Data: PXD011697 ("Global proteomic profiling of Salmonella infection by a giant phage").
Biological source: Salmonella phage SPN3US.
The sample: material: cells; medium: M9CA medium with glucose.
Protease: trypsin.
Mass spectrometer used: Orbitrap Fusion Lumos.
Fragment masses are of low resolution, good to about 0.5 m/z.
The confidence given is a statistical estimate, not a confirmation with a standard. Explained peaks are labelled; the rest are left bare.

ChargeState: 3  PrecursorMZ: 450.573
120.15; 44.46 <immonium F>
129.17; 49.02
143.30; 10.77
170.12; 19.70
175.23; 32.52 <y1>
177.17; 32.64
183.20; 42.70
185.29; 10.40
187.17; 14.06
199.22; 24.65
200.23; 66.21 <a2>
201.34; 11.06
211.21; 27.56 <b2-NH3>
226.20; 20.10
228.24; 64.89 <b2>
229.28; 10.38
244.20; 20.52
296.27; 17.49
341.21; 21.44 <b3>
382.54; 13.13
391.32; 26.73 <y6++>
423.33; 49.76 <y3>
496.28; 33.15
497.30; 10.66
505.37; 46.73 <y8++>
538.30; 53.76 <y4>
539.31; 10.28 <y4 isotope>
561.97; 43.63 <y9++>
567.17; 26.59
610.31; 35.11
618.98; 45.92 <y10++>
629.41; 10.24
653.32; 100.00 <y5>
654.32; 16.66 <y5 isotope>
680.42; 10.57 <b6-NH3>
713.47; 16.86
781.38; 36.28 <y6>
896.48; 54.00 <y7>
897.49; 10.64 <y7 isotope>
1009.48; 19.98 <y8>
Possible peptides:
1) INLLDKN[Deamidated]DFTR, 0.99
Modifications: deamidation on N7 | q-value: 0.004 | Order not shown by the fragments: F9-T10